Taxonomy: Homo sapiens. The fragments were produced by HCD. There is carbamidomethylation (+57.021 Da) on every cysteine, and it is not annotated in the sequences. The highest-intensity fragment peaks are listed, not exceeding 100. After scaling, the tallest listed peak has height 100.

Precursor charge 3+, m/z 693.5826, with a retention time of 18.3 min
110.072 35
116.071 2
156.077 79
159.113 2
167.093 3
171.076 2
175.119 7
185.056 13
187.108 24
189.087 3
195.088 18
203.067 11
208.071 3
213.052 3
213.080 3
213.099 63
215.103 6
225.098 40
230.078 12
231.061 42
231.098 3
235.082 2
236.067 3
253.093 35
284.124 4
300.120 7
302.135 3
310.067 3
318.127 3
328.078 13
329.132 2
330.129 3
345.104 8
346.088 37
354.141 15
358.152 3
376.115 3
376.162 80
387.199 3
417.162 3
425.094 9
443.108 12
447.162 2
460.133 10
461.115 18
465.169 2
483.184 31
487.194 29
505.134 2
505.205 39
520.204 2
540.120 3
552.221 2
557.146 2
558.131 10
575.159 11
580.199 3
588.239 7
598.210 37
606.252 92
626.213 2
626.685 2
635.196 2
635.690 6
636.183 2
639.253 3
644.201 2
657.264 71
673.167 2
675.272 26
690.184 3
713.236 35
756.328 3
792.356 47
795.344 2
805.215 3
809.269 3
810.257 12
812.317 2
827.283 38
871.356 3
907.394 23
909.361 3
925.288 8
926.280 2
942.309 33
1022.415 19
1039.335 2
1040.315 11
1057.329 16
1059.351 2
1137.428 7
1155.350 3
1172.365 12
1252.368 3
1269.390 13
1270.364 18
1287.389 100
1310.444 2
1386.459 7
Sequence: SHEEDDNDDDDVSTEYGH
P(correct): 99%
PTMs: none; Molecular formula: C81H111N23O42; Precursor error: +0.1 ppm; Matched intensity: 80%; Species: Homo sapiens
Peak identities: b11 (1287.39), y5 (606.25), y3 (376.16), y1 (156.08), y2 (213.10), y7 (792.36), DD internal (231.06), b2 (225.10), y4 (505.21), b7 (827.28), b5 (598.21), DDD internal (346.09), imm. H (110.07), b6 (713.24), b8 (942.31), b4 (483.18), y4-H2O (487.19), y6-H2O (675.27), VS internal (187.11), y9 (1022.42), b11-NH3 (1270.36), y2-H2O (195.09), DDDD internal (461.12), b9 (1057.33), b3 (354.14), b11-H2O (1269.39), b10 (1172.37), b7-NH3 (810.26), DN internal (230.08), DD-CO internal (203.07), b9-NH3 (1040.32), DDND internal (460.13), b8-NH3 (925.29), DDN internal (345.10), b12 (1386.46), y5-H2O (588.24), y10 (1137.43), STE-H2O internal (300.12), b11-NH3++ (635.69), DV internal (215.10), DVS-H2O internal (284.12), TE internal (231.10), b7-H2O (809.27), b5-H2O (580.20), ST internal (189.09), y3-H2O (358.15), STE internal (318.13), DVS internal (302.14), DDV internal (330.13), DDVS internal (417.16), b11++ (644.20), b9-H2O (1039.34), b11-H2O++ (635.20), ST-H2O internal (171.08), VS-CO internal (159.11), b4-H2O (465.17)